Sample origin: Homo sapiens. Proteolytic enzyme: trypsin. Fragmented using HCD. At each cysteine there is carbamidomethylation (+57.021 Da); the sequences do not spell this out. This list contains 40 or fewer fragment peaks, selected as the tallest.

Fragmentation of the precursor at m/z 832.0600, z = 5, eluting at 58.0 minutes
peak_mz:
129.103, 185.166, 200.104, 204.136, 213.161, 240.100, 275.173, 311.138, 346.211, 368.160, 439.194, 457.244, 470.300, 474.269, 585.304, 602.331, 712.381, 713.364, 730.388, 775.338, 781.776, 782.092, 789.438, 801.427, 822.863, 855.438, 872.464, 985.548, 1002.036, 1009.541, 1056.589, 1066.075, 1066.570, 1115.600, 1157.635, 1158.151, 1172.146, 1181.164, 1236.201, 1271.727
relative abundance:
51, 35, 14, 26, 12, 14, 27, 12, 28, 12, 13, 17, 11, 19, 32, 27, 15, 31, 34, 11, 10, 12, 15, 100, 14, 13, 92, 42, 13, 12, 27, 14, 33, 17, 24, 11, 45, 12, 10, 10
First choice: LVKEEVFWRNYFYRVSLIKQSAQLTALAAQQQAAGK with an M+1 precursor
Match probability: 80%
Runners-up: something unlisted (prob. 20%)
Precursor neutral mass: 4155.264 Da (M+1 peak)
Fragment assignments:
y1-18 129.10
a2 185.17
internal-AQ 200.10
y2 204.14
b2 213.16
y3 275.17
y4 346.21
y5-17 457.24
b4 470.30
y5 474.27
y6-17 585.30
y6 602.33
y7-17 713.36
y7 730.39
y8 801.43
y9-17 855.44
y9 872.46
y10 985.55
y11 1056.59
b17(2+) 1115.60
y12 1157.64
b18(2+) 1172.15
b19(2+) 1236.20